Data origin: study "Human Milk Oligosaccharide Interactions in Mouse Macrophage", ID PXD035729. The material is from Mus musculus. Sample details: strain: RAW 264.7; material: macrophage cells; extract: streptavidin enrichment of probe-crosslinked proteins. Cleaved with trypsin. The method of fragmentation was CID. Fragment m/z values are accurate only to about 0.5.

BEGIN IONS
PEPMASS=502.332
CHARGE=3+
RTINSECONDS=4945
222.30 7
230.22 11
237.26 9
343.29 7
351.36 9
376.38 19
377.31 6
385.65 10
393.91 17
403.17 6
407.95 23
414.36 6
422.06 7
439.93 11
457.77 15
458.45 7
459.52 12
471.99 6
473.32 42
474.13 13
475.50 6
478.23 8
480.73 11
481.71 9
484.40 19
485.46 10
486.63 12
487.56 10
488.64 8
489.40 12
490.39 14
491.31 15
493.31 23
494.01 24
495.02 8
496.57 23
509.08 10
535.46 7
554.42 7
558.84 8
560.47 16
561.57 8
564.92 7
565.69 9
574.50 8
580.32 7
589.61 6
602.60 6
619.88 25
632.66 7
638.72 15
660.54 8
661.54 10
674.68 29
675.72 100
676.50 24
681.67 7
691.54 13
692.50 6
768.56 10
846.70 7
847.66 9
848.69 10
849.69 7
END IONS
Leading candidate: [+229.1629]-K[+229.1629]NLMALK[+229.1629] - 0.99
Mods: a TMT 6/10/11-plex tag on the N-terminus, a TMT 6/10/11-plex tag on K1 and a TMT 6/10/11-plex tag on K7 | Molecular formula: C60[13C]12H128N13[15N]3O15S | Calculated mass: 1503.9779 Da | Intensity explained: 24% | Backbone bonds with an ion: 5 of 6 | Protein match: Palmitoyl-protein thioesterase 1 (Ppt1, O88531) | Protein positions: 217-223 | Organism: Mus musculus | Neutral mass: 1503.974 Da
Interpreted peaks: 473.32 -> b4++, 407.95 -> b3++, 496.57 -> parent-H2O+++, 376.38 -> y1, 560.47 -> y3, 691.54 -> y4, 489.40 -> y2, 509.08 -> b5++, 565.69 -> b6++, 351.36 -> b2++, 561.57 -> y3 13C, 377.31 -> y1 13C, 403.17 -> y5++, 692.50 -> y4 13C